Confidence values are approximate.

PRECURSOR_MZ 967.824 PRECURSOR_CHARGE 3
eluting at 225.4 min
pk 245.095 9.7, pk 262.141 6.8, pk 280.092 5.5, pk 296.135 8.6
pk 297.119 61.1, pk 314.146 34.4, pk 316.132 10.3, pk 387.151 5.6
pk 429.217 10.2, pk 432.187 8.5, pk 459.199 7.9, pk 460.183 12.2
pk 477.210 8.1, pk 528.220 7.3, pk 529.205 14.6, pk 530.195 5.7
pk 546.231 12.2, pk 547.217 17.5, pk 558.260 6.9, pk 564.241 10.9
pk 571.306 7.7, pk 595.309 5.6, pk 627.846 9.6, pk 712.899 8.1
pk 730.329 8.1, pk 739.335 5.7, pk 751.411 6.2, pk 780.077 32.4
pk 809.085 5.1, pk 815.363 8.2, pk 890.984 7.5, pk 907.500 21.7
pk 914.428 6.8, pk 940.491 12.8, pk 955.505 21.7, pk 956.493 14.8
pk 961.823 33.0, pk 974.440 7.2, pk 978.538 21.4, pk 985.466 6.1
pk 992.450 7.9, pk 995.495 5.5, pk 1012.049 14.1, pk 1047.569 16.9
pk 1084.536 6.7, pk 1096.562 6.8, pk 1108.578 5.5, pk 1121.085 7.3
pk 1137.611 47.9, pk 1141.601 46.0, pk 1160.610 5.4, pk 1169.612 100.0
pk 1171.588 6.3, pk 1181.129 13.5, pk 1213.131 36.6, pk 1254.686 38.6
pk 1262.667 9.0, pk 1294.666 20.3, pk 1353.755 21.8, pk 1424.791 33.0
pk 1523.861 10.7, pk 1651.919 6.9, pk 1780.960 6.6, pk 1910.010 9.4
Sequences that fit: {"QGQYSPM(+15.99)AIEEQVAVIYAGVRGYLDK": 0.99}
Modifications: oxidation on M7
Calculated monoisotopic mass: 2900.4378 Da
Share of listed intensity explained: 84%
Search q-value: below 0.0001
Peak identities: 245.095 -> int(PM(+15.99)); 262.141 -> y2; 296.135 -> b3-H2O; 297.119 -> b3-NH3; 314.146 -> b3; 316.132 -> int(PM(+15.99)A); 387.151 -> int(EEQ); 429.217 -> int(PM(+15.99)AI); 459.199 -> b4-H2O; 460.183 -> b4-NH3; 477.210 -> b4; 546.231 -> b5-H2O; 547.217 -> b5-NH3; 558.260 -> int(PM(+15.99)AIE); 564.241 -> b5; 571.306 -> y10²⁺; 595.309 -> y5; 627.846 -> y11²⁺; 712.899 -> y13²⁺; 751.411 -> y6; 815.363 -> b8-CH4SO; 890.984 -> y16²⁺; 907.500 -> y8; 955.505 -> y17²⁺; 961.823 -> p-H2O³⁺; 974.440 -> b9-H2O; 978.538 -> y9; 992.450 -> b9; 1012.049 -> y18²⁺; 1047.569 -> y19²⁺; 1121.085 -> y20²⁺; 1137.611 -> y21-CH4SO²⁺; 1141.601 -> y10; 1160.610 -> y21-H2O²⁺; 1169.612 -> y21²⁺; 1181.129 -> y22-CH4SO²⁺; 1213.131 -> y22²⁺; 1254.686 -> y11; 1262.667 -> y23-CH4SO²⁺; 1294.666 -> y23²⁺; 1353.755 -> y12; 1424.791 -> y13; 1523.861 -> y14; 1651.919 -> y15; 1780.960 -> y16; 1910.010 -> y17

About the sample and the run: Taxonomy: Mus musculus. Conditions of this sample: material: primary hepatocytes; genotype: liver-specific Cluh knockout. The digesting enzyme was trypsin. Acquisition: HCD on Q Exactive.